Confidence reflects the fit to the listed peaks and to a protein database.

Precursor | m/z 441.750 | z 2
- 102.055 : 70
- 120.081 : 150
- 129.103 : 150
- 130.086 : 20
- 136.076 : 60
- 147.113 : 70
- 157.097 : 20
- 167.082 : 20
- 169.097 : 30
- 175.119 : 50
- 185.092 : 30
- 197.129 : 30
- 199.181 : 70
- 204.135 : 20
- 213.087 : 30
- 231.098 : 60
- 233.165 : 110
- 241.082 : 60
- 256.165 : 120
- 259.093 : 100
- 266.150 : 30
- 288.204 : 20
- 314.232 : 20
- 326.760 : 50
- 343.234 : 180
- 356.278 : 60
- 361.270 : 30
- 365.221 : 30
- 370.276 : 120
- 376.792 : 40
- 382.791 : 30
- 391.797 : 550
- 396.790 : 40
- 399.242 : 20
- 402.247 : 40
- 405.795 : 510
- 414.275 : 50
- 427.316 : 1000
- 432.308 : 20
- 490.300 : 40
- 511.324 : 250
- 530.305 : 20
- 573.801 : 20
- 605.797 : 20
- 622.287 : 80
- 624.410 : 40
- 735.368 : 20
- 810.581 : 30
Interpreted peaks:
147.113: y1
343.234: y3
414.275: y4
511.324: y5
256.165: y5++
624.410: y6
259.093: b2
129.103: y1-H2O
130.086: y1-NH3
241.082: b2-H2O
102.055: a1
231.098: a2
266.150: PAP internal
365.221: PAPV internal
Plausible peptides: {"EELPAPVK": 0.99}
PTMs: none
Molecular formula: C40H67N9O13
Monoisotopic mass: 881.4858 Da
Matched intensity: 27%
Backbone bonds with an ion: 5 of 7
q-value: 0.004
Order not shown by the fragments: P6-V7

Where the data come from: Enzyme: trypsin. The experiment used Q Exactive as its mass spectrometer.